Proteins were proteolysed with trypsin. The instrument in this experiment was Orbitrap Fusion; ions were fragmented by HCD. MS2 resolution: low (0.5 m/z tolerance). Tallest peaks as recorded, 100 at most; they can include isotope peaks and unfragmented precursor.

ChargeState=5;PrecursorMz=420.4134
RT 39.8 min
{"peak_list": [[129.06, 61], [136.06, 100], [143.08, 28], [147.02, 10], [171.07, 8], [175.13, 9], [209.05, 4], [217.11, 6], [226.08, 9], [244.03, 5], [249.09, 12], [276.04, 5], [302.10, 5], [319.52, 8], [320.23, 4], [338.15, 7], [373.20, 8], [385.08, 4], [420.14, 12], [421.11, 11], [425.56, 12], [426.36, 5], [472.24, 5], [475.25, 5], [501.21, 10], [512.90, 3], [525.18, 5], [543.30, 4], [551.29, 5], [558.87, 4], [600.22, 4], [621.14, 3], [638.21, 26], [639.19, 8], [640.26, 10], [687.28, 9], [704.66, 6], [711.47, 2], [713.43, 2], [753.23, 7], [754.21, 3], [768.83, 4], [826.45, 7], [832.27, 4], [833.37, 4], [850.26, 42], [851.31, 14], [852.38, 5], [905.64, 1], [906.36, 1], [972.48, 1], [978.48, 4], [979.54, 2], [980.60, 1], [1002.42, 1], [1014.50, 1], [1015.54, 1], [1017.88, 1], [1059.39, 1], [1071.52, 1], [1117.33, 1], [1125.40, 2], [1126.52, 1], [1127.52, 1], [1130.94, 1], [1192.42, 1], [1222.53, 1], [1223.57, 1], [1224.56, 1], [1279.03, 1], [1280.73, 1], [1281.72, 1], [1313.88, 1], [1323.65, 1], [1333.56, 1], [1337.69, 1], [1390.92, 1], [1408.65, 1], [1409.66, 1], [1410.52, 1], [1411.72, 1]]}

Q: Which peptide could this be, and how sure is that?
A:
1. YLGLDKEGPFKPDHYRY (prob. 99%)

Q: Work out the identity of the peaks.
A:
136.06 Imm-Y
249.09 a2+
319.52 y4++
338.15 y2+
425.56 y6++
501.21 y3+
512.90 y12+++
621.14 y4-NH3+
638.21 y4+
639.19 y4+ isotope
640.26 y10++
704.66 y11++
753.23 y5+
754.21 y5+ isotope
768.83 y12++
826.45 y13++
832.27 y6-H2O+
850.26 y6+
851.31 y6+ isotope
978.48 y7+
979.54 y7+ isotope
1125.40 y8+
1126.52 y8+ isotope
1222.53 y9+
1223.57 y9+ isotope

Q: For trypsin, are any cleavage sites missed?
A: Cleavage did not occur after K6 and R16; the total is 2.

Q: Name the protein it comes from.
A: Adenosylhomocysteinase A (ahcy-a, P51893), residues 417 to 433; it is shared, with other genes numbering 1.

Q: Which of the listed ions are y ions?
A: y2, y3, y4, y5, y6, y7, y8, y9, y10, y11, y12 and y13.

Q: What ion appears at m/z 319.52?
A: The peak at m/z 319.52 belongs to y4++, i.e. the last 4 residues (HYRY), charge 2+.